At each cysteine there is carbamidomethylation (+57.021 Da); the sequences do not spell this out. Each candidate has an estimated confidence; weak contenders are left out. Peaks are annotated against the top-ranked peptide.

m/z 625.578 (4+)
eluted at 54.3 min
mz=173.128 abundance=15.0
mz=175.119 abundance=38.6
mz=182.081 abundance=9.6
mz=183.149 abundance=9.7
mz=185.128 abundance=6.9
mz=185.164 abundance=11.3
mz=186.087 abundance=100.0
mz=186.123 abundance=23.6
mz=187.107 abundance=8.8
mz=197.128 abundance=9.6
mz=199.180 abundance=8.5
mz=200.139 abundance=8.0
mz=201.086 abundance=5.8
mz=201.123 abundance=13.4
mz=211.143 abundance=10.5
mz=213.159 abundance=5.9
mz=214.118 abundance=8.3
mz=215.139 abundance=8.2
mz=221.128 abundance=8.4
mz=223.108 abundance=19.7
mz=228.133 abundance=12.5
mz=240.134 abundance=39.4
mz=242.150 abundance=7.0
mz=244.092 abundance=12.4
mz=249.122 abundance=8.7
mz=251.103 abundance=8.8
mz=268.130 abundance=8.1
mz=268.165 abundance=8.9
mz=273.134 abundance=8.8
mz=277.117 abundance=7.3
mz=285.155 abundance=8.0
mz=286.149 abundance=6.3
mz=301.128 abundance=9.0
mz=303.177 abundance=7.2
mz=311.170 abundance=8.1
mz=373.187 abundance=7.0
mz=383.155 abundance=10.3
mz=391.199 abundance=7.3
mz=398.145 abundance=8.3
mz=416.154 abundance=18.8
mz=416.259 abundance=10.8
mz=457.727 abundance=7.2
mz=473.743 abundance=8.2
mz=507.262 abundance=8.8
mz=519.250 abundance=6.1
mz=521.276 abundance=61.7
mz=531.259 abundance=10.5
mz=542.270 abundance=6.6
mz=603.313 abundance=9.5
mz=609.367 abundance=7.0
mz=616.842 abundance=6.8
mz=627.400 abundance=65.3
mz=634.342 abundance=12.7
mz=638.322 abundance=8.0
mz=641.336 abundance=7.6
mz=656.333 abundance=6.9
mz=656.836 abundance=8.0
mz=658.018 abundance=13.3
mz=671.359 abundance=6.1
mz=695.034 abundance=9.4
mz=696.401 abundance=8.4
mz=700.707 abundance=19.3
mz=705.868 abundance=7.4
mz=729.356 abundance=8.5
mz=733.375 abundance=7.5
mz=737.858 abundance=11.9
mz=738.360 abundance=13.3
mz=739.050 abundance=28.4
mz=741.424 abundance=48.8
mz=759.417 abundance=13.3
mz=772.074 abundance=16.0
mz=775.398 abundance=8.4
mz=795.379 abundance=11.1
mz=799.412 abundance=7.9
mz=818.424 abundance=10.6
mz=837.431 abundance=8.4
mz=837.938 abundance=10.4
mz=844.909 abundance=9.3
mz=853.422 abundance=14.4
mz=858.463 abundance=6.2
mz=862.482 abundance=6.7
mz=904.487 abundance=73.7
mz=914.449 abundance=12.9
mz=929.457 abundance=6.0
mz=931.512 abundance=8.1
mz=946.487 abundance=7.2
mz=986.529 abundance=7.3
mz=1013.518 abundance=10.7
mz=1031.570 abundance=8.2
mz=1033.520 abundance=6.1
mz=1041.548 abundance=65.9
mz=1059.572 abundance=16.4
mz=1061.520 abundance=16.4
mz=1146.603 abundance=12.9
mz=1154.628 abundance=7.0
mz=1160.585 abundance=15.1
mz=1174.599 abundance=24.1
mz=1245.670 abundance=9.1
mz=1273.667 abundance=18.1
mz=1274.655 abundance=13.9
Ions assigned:
y1: 175.119
b2: 186.087
b3-NH3: 268.130
b3: 285.155
y2-NH3: 286.149
y2: 303.177
PFQ internal: 373.187
b4-NH3: 383.155
HYD internal: 416.154
y3: 416.259
y8^2+: 521.276
y5-NH3: 609.367
y15^3+: 634.342
y16^3+: 658.018
y17^3+: 700.707
y18^3+: 739.050
y6: 741.424
y19^3+: 772.074
y7: 904.487
y16^2+: 986.529
b18-H2O^2+: 1033.520
y8: 1041.548
y9: 1154.628
Suggested sequence: ANVDQAARPFQFIHYDPIIQR
Conf.: 99%
Next best: none
Formula: C114H171N33O31
From protein: V-SNARE coiled-coil homology domain-containing protein (PTTT1_LOCUS5836, A0A8J9S0B3)
Protein positions: 3-23
Taxon: Phaeodactylum tricornutum
Measured neutral mass: 2498.283 Da

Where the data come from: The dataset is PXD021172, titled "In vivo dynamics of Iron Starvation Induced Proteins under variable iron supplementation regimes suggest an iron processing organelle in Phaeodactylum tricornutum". Derived from Phaeodactylum tricornutum. Recorded for this sample: material: cells. Digestion enzyme: trypsin. Instrument for these spectra: Q Exactive Plus.